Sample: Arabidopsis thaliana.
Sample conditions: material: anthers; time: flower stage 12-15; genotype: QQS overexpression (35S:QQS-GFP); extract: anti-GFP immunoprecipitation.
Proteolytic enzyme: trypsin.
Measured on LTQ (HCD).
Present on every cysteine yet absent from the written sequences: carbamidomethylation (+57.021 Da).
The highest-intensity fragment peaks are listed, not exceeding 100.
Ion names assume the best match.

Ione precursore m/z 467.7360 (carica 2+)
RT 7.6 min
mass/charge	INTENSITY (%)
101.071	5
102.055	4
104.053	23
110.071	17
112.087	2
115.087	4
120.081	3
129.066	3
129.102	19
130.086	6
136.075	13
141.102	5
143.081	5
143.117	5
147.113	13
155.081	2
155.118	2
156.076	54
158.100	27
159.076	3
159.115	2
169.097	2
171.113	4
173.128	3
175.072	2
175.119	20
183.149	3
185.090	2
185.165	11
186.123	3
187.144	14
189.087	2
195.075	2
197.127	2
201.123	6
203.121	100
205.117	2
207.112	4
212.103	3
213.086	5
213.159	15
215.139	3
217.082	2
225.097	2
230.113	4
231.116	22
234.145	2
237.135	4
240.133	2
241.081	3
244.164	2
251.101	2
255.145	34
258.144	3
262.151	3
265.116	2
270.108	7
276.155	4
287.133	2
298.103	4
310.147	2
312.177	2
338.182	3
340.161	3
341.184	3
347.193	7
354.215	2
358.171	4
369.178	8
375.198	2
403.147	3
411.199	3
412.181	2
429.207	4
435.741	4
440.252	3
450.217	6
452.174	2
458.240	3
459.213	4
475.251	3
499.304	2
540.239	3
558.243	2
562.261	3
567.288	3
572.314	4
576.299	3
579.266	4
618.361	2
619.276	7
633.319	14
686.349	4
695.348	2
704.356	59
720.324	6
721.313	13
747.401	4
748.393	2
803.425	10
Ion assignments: 101.071 = imm(Q), 102.055 = imm(E), 104.053 = imm(M), 129.102 = y1-18, 130.086 = y1-17, 147.113 = y1, 203.121 = a2, 212.103 = internal AGT-18, 230.113 = internal AGT, 231.116 = b2, 258.144 = y2-18, 276.155 = y2, 287.133 = internal GTQ, 347.193 = y3, 358.171 = internal AGTQ, 475.251 = y4, 576.299 = y5, 633.319 = y6, 686.349 = y7-18, 704.356 = y7, 803.425 = y8
Rank 1: MVAGTQAEK 0.99
Mods: none
Monoisotopic mass: 933.4590 Da
Error: -1.6 ppm
Explained intensity: 42%
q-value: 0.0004
Observed mass: 933.457 Da
Order not fixed by the main ion series: none